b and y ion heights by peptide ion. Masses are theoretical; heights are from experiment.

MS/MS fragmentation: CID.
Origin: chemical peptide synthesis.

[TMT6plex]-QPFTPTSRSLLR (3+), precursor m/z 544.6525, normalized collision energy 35
[
175.119 : 10 y1
288.203 : 7 y2
358.229 : 40 b1
465.280 : 7 y8(2+)
488.319 : 10 y4
515.804 : 10 y9(2+)
572.819 : 7 b8(2+)
602.350 : 13 b3
616.335 : 17 b9(2+)
637.864 : 100 y11(2+)
672.877 : 17 b10(2+)
703.398 : 20 b4
729.419 : 80 b11(2+)
]

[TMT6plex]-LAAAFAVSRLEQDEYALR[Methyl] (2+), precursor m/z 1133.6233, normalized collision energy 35
[
343.254 : 5 b1
414.291 : 16 b2
485.328 : 10 b3
536.319 : 14 y4
556.366 : 14 b4
558.840 : 4 b9(2+)
615.382 : 2 b10(2+)
665.362 : 71 y5
679.903 : 5 b11(2+)
703.434 : 13 b5
743.933 : 5 b12(2+)
746.891 : 4 y12(2+)
774.471 : 21 b6
780.389 : 5 y6
801.446 : 44 b13(2+)
855.944 : 5 y14(2+)
865.967 : 14 b14(2+)
873.540 : 21 b7
891.463 : 16 y15(2+)
908.447 : 23 y7
926.981 : 7 y16(2+)
947.499 : 37 b15(2+)
960.572 : 8 b8
962.500 : 3 y17(2+)
983.018 : 72 b16(2+)
1037.490 : 32 y8
1039.560 : 54 b17(2+)
1116.673 : 33 b9
1150.574 : 12 y9
1229.757 : 7 b10
1306.675 : 3 y10
1358.799 : 34 b11
1393.707 : 8 y11
1486.858 : 3 b12
1492.775 : 2 y12
1601.885 : 100 b13
1730.927 : 15 b14
1923.992 : 2 y17
1965.028 : 6 b16
]

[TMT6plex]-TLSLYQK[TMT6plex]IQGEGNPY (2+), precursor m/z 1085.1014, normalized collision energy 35
[
444.302 : 2 b2
531.334 : 3 b3
636.262 : 1 y6
644.418 : 3 b4
646.903 : 3 b7(2+)
703.445 : 4 b8(2+)
764.321 : 1 y7
767.474 : 13 b9(2+)
795.985 : 4 b10(2+)
807.481 : 4 b5
860.506 : 24 b11(2+)
877.405 : 1 y8
889.017 : 4 b12(2+)
919.996 : 1 y14(2+)
935.540 : 3 b6
946.038 : 100 b13(2+)
994.565 : 4 b14(2+)
1234.663 : 3 y9
1292.798 : 5 b7
1362.721 : 3 y10
1405.882 : 7 b8
1525.785 : 4 y11
1533.940 : 7 b9
1638.869 : 1 y12
1720.005 : 1 b11
1725.901 : 3 y13
1777.026 : 1 b12
1838.985 : 1 y14
1891.069 : 2 b13
]

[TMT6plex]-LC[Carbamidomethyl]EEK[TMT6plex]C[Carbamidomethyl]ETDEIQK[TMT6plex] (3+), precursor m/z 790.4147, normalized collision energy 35
[
343.254 : 9 b1
376.276 : 18 y1
503.285 : 7 b2
504.334 : 25 y2
546.293 : 3 y7(2+)
559.818 : 13 b5(2+)
617.418 : 25 y3
626.308 : 8 y8(2+)
632.328 : 16 b3
639.833 : 11 b6(2+)
704.354 : 25 b7(2+)
746.461 : 80 y4
754.878 : 14 b8(2+)
761.370 : 18 b4
804.937 : 15 y9(2+)
812.392 : 100 b9(2+)
861.488 : 18 y5
869.458 : 15 y10(2+)
876.913 : 66 b10(2+)
933.455 : 39 b11(2+)
962.536 : 23 y6
997.484 : 31 b12(2+)
1013.995 : 23 y12(2+)
1091.578 : 8 y7
1118.628 : 2 b5
1251.609 : 7 y8
1407.701 : 1 b7
1623.776 : 3 b9
1752.818 : 1 b10
1865.902 : 2 b11
1866.952 : 1 y11
]

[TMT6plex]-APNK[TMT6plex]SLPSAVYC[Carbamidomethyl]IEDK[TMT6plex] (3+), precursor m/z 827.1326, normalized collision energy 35
[
301.207 : 2 b1
376.276 : 11 y1
478.800 : 4 b5(2+)
491.303 : 2 y2
528.765 : 1 y6(2+)
535.342 : 9 b6(2+)
578.299 : 1 y7(2+)
583.869 : 1 b7(2+)
613.818 : 2 y8(2+)
620.345 : 5 y3
627.385 : 4 b8(2+)
657.334 : 1 y9(2+)
662.903 : 10 b9(2+)
705.860 : 3 y10(2+)
712.437 : 14 b10(2+)
733.429 : 4 y4
762.402 : 4 y11(2+)
793.969 : 10 b11(2+)
805.919 : 100 y12(2+)
873.984 : 4 b12(2+)
893.460 : 4 y5
930.526 : 5 b13(2+)
956.593 : 2 b5
995.048 : 3 b14(2+)
1041.569 : 1 y14(2+)
1052.561 : 14 b15(2+)
1056.523 : 6 y6
1069.677 : 4 b6
1090.095 : 4 y15(2+)
1155.592 : 3 y7
1324.799 : 1 b9
1410.714 : 4 y10
1423.867 : 1 b10
]

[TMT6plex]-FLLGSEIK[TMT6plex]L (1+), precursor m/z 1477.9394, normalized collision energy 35
[
489.360 : 7 y2
490.323 : 6 b2
602.444 : 11 y3
603.407 : 9 b3
660.428 : 6 b4
731.486 : 5 y4
747.460 : 8 b5
818.518 : 6 y5
875.540 : 21 y6
876.503 : 36 b6
988.624 : 15 y7
989.587 : 32 b7
1101.708 : 20 y8
1346.845 : 100 b8
]

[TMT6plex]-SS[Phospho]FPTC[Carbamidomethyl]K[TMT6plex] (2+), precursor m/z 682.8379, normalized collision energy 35
[
317.202 : 14 b1
367.707 : 2 y4(2+)
376.276 : 12 y1
484.201 : 19 b2
536.306 : 8 y2
631.269 : 6 b3
637.354 : 11 y3
734.407 : 94 y4
829.369 : 1 b5
881.475 : 100 y5
989.400 : 2 b6
1048.474 : 2 y6
]

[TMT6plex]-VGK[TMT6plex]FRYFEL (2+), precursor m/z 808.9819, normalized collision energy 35
[
329.239 : 4 b1
386.260 : 1 b2
445.797 : 1 b4(2+)
523.847 : 12 b5(2+)
605.379 : 6 b6(2+)
616.355 : 1 y7(2+)
644.866 : 5 y8(2+)
678.913 : 19 b7(2+)
727.377 : 4 y5
743.518 : 100 b3
874.446 : 6 y6
890.586 : 2 b4
1231.704 : 2 y7
1288.725 : 16 y8
]

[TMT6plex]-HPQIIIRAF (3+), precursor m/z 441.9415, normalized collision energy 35
[
166.086 : 3 y1
296.674 : 20 b3(2+)
310.200 : 2 y5(2+)
353.216 : 10 b4(2+)
366.742 : 4 y6(2+)
367.229 : 62 b1
393.224 : 9 y3
409.758 : 4 b5(2+)
430.771 : 2 y7(2+)
464.282 : 1 b2
479.298 : 100 y8(2+)
506.309 : 9 y4
579.869 : 6 b8(2+)
592.340 : 2 b3
619.393 : 16 y5
732.477 : 17 y6
]

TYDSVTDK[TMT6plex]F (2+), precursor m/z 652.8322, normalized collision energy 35
[
265.118 : 5 b2
380.145 : 12 b3
419.747 : 2 y5(2+)
463.263 : 1 y6(2+)
467.177 : 5 b4
520.777 : 9 y7(2+)
523.344 : 17 y2
566.246 : 20 b5
570.293 : 100 b8(2+)
602.308 : 3 y8(2+)
638.371 : 24 y3
667.293 : 4 b6
739.419 : 94 y4
782.320 : 7 b7
838.487 : 9 y5
925.519 : 12 y6
1040.546 : 20 y7
]

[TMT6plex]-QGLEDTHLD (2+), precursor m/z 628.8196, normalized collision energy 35
[
247.129 : 2 y2
358.229 : 2 b1
384.188 : 5 y3
485.235 : 21 y4
505.759 : 100 b7(2+)
528.334 : 3 b3
562.301 : 33 b8(2+)
600.262 : 4 y5
657.377 : 5 b4
772.404 : 43 b5
873.452 : 27 b6
899.411 : 2 y8
1010.510 : 6 b7
]

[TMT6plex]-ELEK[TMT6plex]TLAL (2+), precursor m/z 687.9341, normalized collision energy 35
[
359.213 : 10 b1
472.297 : 5 b2
479.802 : 14 b4(2+)
508.831 : 9 y7(2+)
530.326 : 42 b5(2+)
586.868 : 100 b6(2+)
601.339 : 13 b3
622.387 : 82 b7(2+)
774.529 : 11 y5
903.571 : 8 y6
958.597 : 1 b4
1016.655 : 13 y7
]

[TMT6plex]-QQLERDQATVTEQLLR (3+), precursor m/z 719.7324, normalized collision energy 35
[
288.203 : 2 y2
329.698 : 1 y5(2+)
358.229 : 16 b1
401.287 : 5 y3
442.761 : 12 b5(2+)
480.280 : 1 y8(2+)
486.287 : 17 b2
500.275 : 72 b6(2+)
515.798 : 1 y9(2+)
529.346 : 42 y4
564.304 : 36 b7(2+)
579.828 : 1 y10(2+)
599.371 : 24 b3
637.341 : 2 y11(2+)
650.346 : 23 b9(2+)
658.388 : 10 y5
699.881 : 48 b10(2+)
728.414 : 34 b4
750.404 : 13 b11(2+)
759.436 : 38 y6
779.913 : 9 y13(2+)
814.926 : 62 b12(2+)
836.455 : 6 y14(2+)
858.504 : 24 y7
878.955 : 100 b13(2+)
884.515 : 2 b5
900.484 : 23 y15(2+)
935.497 : 63 b14(2+)
959.552 : 29 y8
992.039 : 47 b15(2+)
999.542 : 38 b6
1030.589 : 21 y9
1127.601 : 5 b7
1158.648 : 23 y10
1198.638 : 1 b8
1273.675 : 7 y11
1398.754 : 2 b10
1628.844 : 1 b12
]

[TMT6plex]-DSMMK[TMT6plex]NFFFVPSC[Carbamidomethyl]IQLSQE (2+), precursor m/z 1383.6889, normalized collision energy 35
[
604.294 : 2 y5
803.912 : 9 b9(2+)
853.446 : 21 b10(2+)
945.488 : 2 b12(2+)
1025.504 : 3 b13(2+)
1051.568 : 6 b5
1061.493 : 35 y9
1082.046 : 7 b14(2+)
1146.075 : 28 b15(2+)
1160.562 : 6 y10
1165.611 : 7 b6
1202.617 : 19 b16(2+)
1246.133 : 8 b17(2+)
1307.630 : 2 y11
1310.162 : 9 b18(2+)
1312.679 : 11 b7
1454.698 : 1 y12
1459.748 : 16 b8
1606.816 : 37 b9
1705.885 : 100 b10
1889.969 : 2 b12
]